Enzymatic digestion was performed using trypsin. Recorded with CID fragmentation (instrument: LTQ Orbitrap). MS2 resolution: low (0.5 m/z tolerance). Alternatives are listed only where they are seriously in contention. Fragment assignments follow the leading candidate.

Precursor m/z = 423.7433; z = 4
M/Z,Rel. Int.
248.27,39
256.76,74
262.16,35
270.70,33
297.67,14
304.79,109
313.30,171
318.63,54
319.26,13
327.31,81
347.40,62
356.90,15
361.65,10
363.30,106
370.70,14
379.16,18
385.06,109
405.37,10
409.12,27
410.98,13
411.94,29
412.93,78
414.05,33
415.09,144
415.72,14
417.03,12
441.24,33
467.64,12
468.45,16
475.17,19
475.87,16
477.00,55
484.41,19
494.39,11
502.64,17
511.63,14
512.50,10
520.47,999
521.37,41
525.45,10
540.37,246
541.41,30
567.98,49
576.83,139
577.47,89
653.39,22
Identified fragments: 409.12 is y3 +PHR, 363.30 is y6(2+) +MGK, 412.93 is y7(2+) +V, 477.00 is y8(2+) +Q, 520.47 is y9(2+) +S, 576.83 is y10(2+) +L, 385.06 is y10(3+), 441.24 is b4, 540.37 is b5 +V, 270.70 is b5(2+), 653.39 is b6 +L, 327.31 is b3 or b6(2+), 541.41 is b5 13C
Best hit: GRLNVLSQVMGKPHR
Chance of being right: 0.99
Mods: none | Calculated mass: 1690.9413 Da | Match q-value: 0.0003 | Measured neutral mass: 1690.944 Da